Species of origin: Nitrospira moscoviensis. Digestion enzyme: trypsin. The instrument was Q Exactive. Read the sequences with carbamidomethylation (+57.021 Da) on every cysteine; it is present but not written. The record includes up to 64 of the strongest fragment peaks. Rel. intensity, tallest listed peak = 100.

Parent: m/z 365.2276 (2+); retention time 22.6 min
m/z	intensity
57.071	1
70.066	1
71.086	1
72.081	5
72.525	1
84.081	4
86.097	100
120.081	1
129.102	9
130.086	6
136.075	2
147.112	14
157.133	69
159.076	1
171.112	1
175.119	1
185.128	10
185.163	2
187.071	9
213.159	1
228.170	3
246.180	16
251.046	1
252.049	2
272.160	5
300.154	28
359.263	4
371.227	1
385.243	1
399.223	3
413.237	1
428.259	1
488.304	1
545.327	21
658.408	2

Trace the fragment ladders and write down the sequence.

Taking the precursor at m/z 365.2276 with its charge of 2+, we get a neutral mass of 728.441 Da.

Take water plus a proton (19.018) as the start and read the y series from the C-terminus:
y1 147.112: +128.094 = K
y2 246.180: +99.068 = V
y3 359.263: +113.083 = L/I
y4 488.304: +129.041 = E
y5 545.327: +57.023 = G
y6 658.408: +113.081 = L/I
The whole peptide (MH+) lies 71.04 above the last y ion, matching A

The peptide matched here is ALGEIVK; its mass is calculated as 728.443 Da. These steps cannot tell L from I.

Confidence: firm, 99%
Annotation: 72.08 (imm(V)), 84.08 (imm(K-NH3)), 86.10 (imm(L/I)), 129.10 (y(1)-H2O), 130.09 (y(1)-NH3), 147.11 (y(1)), 157.13 (a(2)), 159.08 (int. GE-CO), 171.11 (int. LG), 185.13 (b(2)), 185.16 (int. IV-CO), 187.07 (int. GE), 213.16 (int. IV), 228.17 (y(2)-H2O), 246.18 (y(2)), 300.15 (int. LGE), 359.26 (y(3)), 399.22 (int. GEIV), 413.24 (int. LGEI), 488.30 (y(4)), 545.33 (y(5)), 658.41 (y(6))